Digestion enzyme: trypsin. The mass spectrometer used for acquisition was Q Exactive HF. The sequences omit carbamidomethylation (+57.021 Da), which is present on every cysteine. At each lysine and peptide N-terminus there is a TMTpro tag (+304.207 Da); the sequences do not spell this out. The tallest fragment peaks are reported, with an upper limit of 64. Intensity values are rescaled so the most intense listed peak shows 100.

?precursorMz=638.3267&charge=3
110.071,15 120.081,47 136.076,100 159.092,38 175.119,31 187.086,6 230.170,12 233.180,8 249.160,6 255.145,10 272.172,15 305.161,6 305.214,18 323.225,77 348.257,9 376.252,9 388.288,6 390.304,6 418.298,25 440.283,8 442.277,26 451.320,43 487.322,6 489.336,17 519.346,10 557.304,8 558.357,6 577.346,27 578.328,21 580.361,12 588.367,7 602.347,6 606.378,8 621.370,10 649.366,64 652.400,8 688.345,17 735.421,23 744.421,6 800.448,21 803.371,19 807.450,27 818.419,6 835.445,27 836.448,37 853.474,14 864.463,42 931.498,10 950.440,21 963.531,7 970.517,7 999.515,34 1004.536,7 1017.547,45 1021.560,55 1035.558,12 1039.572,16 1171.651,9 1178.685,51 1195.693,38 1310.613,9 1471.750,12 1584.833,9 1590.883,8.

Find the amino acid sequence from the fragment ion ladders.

The precursor ion at m/z 638.3267 carries charge 3+, so its neutral mass is 1911.958 Da.

y series, read from the C-terminus, beginning at water plus a proton (19.018):
y1 175.119: +156.101 = R
y2 272.172: +97.053 = P
y4 442.277: +170.105 = a gap, perhaps A + V, or G + L/I
y5 557.304: +115.027 = D
y6 688.345: +131.041 = M
y7 803.371: +115.026 = D
y8 950.440: +147.069 = F
What remains between the final y ion and the whole peptide (MH+)? 962.53 = an unread stretch

b ladder, starting at 1.007 for a proton, read from the N-terminus:
b1 418.298: +417.291 = L/I with the terminal +304.21
b2 519.346: +101.048 = T
b3 606.378: +87.032 = S
b4 735.421: +129.043 = E
b5 864.463: +129.042 = E
b6 963.531: +99.068 = V

Putting the steps together: LTSEEVFDMD<170.105>PR. This is not a full sequence. Any L could be I.

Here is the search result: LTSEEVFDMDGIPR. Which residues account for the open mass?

GI weighs 170.106, for the gap of 170.105.
Calculated mass 1911.957 Da; observed 1911.958 Da.

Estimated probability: 0.99
Interpreted peaks:
120.08  immonium F
864.46  b5
175.12  y1
442.28  y4
418.30  b1
735.42  b4
950.44  y8
803.37  y7
305.21  whole tag
688.35  y6
272.17  y2
519.35  b2
255.15  y2-NH3
606.38  b3
557.30  y5
963.53  b6
588.37  b3-H2O
390.30  a1